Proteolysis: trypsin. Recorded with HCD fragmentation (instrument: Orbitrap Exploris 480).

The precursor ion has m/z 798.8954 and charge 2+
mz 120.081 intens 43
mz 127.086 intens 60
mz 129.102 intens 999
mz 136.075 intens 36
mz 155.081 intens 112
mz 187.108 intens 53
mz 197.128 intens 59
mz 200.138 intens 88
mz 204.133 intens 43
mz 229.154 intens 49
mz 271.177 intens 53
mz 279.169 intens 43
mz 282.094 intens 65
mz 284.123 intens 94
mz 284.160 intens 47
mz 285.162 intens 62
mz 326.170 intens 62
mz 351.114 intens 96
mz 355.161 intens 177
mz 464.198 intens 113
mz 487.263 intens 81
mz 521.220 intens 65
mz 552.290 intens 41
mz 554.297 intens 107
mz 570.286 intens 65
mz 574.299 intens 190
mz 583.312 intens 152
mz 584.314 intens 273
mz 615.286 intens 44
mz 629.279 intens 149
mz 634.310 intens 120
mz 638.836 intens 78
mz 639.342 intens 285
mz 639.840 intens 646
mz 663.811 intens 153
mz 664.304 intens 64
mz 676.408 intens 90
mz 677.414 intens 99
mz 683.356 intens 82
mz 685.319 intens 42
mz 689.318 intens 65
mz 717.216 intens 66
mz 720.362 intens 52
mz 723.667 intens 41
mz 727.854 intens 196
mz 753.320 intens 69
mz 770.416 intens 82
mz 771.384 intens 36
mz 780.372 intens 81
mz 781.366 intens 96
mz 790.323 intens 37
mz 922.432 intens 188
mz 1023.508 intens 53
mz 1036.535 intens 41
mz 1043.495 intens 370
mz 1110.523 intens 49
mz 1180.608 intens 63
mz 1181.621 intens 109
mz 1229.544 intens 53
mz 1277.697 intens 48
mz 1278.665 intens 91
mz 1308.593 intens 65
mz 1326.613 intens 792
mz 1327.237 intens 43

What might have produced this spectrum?
AAKPGEPAWDSPWGK, 0.99

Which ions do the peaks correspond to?
204.133 [y2] | 487.263 [y4] | 574.299 [y5] | 689.318 [y6] | 1043.495 [y9] | 1229.544 [y11] | 615.286 [y11²⁺] | 1326.613 [y12] | 663.811 [y12²⁺] | 727.854 [y13²⁺] | 271.177 [b3] | 554.297 [b6] | 1023.508 [b10] | 1110.523 [b11] | 129.102 [y1-H2O] | 187.108 [y2-NH3] | 1308.593 [y12-H2O] | 634.310 [b7-NH3] | 284.123 [int. PGE] | 355.161 [int. GEPA]

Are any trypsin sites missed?
No site was missed.

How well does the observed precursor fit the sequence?
Expected m/z 798.8939; deviation +1.9 ppm.